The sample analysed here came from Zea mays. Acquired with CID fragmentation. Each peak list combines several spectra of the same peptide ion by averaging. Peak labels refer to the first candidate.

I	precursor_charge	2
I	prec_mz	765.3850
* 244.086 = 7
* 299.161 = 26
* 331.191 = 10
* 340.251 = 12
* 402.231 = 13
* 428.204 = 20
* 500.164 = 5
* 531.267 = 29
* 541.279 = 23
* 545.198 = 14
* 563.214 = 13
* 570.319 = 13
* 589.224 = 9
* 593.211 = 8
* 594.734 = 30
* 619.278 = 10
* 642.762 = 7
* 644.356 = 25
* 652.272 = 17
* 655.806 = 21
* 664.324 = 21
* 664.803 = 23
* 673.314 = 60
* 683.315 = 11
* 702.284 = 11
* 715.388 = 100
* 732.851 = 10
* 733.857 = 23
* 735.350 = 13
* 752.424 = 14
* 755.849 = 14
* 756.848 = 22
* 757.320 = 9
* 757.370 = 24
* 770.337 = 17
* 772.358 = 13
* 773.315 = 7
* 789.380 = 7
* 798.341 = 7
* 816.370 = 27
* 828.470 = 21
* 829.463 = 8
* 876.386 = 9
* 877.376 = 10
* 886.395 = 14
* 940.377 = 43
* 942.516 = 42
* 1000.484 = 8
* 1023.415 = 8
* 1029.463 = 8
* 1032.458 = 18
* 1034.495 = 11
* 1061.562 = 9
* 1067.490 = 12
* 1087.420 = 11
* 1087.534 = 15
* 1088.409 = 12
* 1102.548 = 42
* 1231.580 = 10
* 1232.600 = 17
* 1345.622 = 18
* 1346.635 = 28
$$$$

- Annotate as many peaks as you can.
  331.191: y3 +SPK, 402.231: y4 +A, 531.267: y5 +E, 644.356: y6 +L, 715.388: y7 +A, 828.470: y8 +I, 942.516: y9 +N, 1102.548: y10 +C[+57.0215], 1231.580: y11 +E, 1345.622: y12 +N, 673.314: y12++, 299.161: b3 +AIN, 428.204: b4 +E, 702.284: b6 +C[+57.0215]N, 886.395: b8 +IA, 664.324: y12-H2O++, 664.803: y12-NH3++, 798.341: b7-NH3, 756.848: parent-NH3++, 244.086: int NE, 829.463: y8 13C, 1346.635: y12 13C

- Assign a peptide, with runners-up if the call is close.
  * AINEC[+57.0215]NIALEASPK [almost certain, 99%]